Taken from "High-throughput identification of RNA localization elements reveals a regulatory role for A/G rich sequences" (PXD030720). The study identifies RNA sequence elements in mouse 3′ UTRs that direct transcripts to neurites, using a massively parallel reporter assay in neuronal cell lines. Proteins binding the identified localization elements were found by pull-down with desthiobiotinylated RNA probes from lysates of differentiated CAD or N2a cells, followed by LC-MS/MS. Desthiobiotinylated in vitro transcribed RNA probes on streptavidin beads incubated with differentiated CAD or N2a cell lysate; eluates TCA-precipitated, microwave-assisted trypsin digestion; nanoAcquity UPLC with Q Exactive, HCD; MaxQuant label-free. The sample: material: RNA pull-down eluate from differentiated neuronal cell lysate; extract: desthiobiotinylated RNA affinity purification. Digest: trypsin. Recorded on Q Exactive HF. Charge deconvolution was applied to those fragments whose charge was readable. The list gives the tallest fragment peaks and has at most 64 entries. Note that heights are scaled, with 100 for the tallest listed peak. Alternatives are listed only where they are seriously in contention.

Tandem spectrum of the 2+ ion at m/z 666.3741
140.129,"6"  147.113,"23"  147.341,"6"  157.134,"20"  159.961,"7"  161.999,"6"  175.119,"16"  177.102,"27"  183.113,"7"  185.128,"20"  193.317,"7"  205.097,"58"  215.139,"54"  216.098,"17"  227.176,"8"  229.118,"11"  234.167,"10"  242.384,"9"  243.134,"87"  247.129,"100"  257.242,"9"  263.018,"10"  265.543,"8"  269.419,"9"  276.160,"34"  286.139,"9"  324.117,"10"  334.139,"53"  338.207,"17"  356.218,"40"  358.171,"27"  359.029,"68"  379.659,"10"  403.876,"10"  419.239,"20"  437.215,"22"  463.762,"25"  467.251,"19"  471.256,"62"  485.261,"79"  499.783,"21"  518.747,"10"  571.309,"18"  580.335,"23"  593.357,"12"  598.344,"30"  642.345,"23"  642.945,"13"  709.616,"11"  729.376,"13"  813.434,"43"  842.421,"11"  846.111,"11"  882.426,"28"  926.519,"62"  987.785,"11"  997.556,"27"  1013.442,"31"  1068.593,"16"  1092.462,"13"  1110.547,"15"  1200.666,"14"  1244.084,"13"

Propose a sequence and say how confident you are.
LEIELQSLSATK
Confidence: 98%

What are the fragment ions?
ion	m/z
y(1)	147.113
a(2)	215.139
b(2)	243.134
b(3)-H2O	338.207
b(3)	356.218
b(4)-H2O	467.251
b(4)	485.261
b(5)-H2O	580.335
b(5)	598.344
b(7)	813.434
b(8)	926.519

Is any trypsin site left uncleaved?
It has none.

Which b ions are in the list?
b2, b3, b4, b5, b7 and b8.

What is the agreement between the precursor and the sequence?
Calculated m/z: 666.3745; error: -0.6 ppm.

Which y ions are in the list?
y1.